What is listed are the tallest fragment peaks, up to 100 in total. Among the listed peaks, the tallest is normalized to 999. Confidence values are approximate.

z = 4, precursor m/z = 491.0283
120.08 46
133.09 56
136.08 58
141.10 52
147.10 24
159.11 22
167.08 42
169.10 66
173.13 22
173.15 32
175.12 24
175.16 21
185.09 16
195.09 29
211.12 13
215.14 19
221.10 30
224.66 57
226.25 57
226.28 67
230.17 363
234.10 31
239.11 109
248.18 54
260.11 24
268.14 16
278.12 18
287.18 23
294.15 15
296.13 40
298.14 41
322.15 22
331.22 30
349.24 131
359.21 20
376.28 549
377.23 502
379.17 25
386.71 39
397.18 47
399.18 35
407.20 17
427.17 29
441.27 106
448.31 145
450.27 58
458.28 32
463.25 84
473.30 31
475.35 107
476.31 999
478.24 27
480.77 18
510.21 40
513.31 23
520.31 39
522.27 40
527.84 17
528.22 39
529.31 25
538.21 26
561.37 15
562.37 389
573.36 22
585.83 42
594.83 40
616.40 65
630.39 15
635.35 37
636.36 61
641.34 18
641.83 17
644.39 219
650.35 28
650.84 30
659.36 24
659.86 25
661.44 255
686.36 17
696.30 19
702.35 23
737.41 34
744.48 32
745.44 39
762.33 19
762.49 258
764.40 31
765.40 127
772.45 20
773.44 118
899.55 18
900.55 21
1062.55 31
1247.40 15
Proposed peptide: (tmt)-FVPAEMGTHTVSVK(tmt) [0.99]
PTMs: a TMT 6/10/11-plex tag on the N-terminus and a TMT 6/10/11-plex tag on K14 | Formula: C83[13C]8H147N19[15N]2O24S | Calculated monoisotopic mass: 1960.0858 Da | Explained intensity: 75% | Backbone bonds with an ion: 12 of 13 | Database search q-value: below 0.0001 | Protein's organism: Homo sapiens | Measured neutral mass: 1960.084 Da | Stretches of unproven order: G7-T8
Fragment matches: 376.28 y(1), 475.35 y(2), 562.37 y(3), 661.44 y(4), 762.49 y(5), 899.55 y(6), 450.27 y(6)^2, 529.31 y(8)^2, 594.83 y(9)^2, 659.36 y(10)^2, 377.23 b(1), 476.31 b(2), 573.36 b(3), 644.39 b(4), 773.44 b(5), 1062.55 b(8), 650.84 b(10)^2, 744.48 y(5)-H2O, 441.27 y(6)-H2O^2, 520.31 y(8)-H2O^2, 585.83 y(9)-H2O^2, 650.35 y(10)-H2O^2, 686.36 y(11)-NH3^2, 641.83 b(10)-H2O^2, 349.24 a(1), 448.31 a(2), 616.40 a(4), 745.44 a(5), 141.10 int(PA-CO), 169.10 int(PA), 211.12 int(TH-CO), 221.10 int(TH-H2O), 239.11 int(TH), 278.12 int(GTH-H2O), 296.13 int(GTH), 298.14 int(PAE), 397.18 int(GTHT), 427.17 int(MGTH), 120.08 F immonium, 230.17 tag ion, 659.86 y(10)^2 iso1, 900.55 y(6) iso1

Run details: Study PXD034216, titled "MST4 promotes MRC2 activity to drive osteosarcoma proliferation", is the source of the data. The biological material was derived from Homo sapiens. Sample conditions: strain: SaOS-2; material: osteosarcoma cells; tmt mix: MST4 overexpression and empty vector control, three replicates each. The proteins underwent trypsin digestion. The spectra come from Orbitrap Fusion, and fragmentation was by HCD.